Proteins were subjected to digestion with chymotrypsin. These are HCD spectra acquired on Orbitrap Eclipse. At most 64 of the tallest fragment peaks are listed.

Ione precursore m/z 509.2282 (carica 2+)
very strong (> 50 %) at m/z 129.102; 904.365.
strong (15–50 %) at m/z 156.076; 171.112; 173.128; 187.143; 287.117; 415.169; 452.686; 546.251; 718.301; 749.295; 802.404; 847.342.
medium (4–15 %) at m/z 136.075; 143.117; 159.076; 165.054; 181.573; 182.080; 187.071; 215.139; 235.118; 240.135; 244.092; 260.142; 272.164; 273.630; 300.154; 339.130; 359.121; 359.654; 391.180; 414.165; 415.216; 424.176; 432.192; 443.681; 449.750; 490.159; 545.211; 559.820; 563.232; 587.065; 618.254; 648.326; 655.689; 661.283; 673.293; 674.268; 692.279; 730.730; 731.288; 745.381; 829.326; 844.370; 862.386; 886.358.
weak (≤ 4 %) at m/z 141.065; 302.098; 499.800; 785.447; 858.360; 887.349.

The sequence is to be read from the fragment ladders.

The 2+ precursor at m/z 509.2282 corresponds to a neutral mass of 1016.442 Da.

y series, read from the C-terminus, beginning at water plus a proton (19.018):
y1 156.076: +137.058 = H
y2 287.117: +131.041 = M
y3 415.216: +128.099 = K
y4 546.251: +131.035 = M
y5 661.283: +115.032 = D
y6 718.301: +57.018 = G
y7 847.342: +129.041 = E
y8 904.365: +57.023 = G
Step from the final y ion to the whole peptide (MH+): 113.08 = L/I

Series: b; read from: N-terminus; start: a proton (1.007):
b2 171.112: +170.105 = a gap that fits A + V, or G + L/I (order open)
b3 300.154: +129.042 = E
b(n) 862.386: +562.232 = a gap (residues unknown)
Going from the last b ion to the whole peptide (MH+ minus water): 137.05 = H

Matched peptide: IGEGDMKMH. Calculated mass: 1016.442 Da. The masses do not tell L from I, so that choice is not read from the ladders.

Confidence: very high
Explained peaks: 143.117: a2 | 156.076: y1 | 159.076: internal GE-CO | 171.112: b2 | 187.071: internal GE | 244.092: internal GEG | 260.142: internal MK | 272.164: a3 | 273.630: y4++ | 287.117: y2 | 300.154: b3 | 302.098: internal EGD | 359.121: internal GEGD | 359.654: y6++ | 391.180: internal MKM | 415.169: y7-H2O++ | 415.216: y3 | 424.176: y7++ | 432.192: internal GDMK | 443.681: y8-H2O++ | 452.686: y8++ | 546.251: y4 | 661.283: y5 | 718.301: y6 | 829.326: y7-H2O | 844.370: b8-H2O | 847.342: y7 | 862.386: b8 | 886.358: y8-H2O | 904.365: y8